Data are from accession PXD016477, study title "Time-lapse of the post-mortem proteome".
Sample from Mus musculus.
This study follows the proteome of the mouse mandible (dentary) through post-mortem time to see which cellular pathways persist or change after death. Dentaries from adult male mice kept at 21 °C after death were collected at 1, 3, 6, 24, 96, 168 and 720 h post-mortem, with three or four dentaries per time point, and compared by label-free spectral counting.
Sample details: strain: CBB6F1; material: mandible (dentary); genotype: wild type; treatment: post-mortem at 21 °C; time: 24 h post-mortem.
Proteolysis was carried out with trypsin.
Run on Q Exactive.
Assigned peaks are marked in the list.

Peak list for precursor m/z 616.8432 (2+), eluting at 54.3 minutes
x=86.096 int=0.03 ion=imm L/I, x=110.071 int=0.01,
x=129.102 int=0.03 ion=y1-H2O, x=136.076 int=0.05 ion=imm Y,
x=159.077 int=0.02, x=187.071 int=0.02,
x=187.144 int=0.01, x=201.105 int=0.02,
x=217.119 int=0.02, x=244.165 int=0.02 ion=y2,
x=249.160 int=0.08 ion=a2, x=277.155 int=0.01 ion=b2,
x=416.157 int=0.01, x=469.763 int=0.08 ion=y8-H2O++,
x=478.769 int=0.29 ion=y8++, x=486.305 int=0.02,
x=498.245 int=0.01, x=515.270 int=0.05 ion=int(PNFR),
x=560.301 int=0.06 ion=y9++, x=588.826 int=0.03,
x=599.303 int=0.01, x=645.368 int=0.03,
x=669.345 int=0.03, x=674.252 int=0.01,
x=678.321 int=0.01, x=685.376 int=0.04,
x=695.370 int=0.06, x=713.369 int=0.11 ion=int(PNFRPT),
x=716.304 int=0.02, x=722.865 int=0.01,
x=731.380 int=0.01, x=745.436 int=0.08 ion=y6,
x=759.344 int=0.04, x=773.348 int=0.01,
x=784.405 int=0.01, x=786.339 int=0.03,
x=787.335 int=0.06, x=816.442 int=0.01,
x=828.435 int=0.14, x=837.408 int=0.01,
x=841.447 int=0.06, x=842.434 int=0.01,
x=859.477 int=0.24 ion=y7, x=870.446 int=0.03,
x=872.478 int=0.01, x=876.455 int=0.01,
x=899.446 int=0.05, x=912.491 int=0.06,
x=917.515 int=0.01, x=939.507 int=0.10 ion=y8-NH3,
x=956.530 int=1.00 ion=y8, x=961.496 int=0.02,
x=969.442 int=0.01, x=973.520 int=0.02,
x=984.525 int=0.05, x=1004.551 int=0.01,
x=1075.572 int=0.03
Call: IYPNFRPTPK, firm, 99%
Theoretical neutral mass: 1231.6713 Da; Mass error: +0.4 ppm; Source protein: NADH dehydrogenase [ubiquinone] 1 beta subcomplex subunit 4 (Ndufb4, Q9CQC7); Organism: Mus musculus; Termini: one end was not made by the enzyme; Order not shown by the fragments: F5-T8, P9-K10